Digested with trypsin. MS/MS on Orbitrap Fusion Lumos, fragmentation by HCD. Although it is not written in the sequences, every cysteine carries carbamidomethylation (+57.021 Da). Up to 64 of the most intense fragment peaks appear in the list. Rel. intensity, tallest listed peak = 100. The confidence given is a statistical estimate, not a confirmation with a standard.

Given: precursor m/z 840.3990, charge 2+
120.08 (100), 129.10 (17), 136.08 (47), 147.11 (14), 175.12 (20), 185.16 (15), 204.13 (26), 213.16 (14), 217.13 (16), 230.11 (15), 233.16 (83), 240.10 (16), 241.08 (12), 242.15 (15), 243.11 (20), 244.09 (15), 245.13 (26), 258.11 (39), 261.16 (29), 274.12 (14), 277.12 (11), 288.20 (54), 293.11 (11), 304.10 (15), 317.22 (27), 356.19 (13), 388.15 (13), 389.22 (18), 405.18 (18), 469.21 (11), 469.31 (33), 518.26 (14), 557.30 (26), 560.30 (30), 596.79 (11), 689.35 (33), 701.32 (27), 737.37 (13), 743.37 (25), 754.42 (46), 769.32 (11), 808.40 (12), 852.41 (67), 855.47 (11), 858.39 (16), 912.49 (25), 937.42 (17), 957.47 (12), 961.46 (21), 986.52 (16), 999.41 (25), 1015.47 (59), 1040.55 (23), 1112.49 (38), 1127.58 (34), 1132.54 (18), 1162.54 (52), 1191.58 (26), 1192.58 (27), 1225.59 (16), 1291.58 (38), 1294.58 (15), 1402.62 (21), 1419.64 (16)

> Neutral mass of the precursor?
The expression (m/z − 1.00728) × 2 evaluates to 1678.783 Da.

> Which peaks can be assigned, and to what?
120.08	imm. F
129.10	y1-H2O
136.08	imm. Y
147.11	y1
204.13	y2
230.11	QE-CO internal
233.16	a2
240.10	QE-H2O internal
242.15	LQ internal
244.09	EN internal
258.11	QE internal
261.16	b2
277.12	EF internal
293.11	YE internal
317.22	y3
389.22	b3
405.18	QEF internal
518.26	b4
560.30	y5
689.35	y6
701.32	y11-H2O 2+
852.41	y7
1015.47	y8
1162.54	y9
1291.58	y10
1402.62	y11-NH3
1419.64	y11

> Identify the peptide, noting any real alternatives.
FLQEFYYENELGK
Assignment confidence: very strong, 99%
Next best: n/a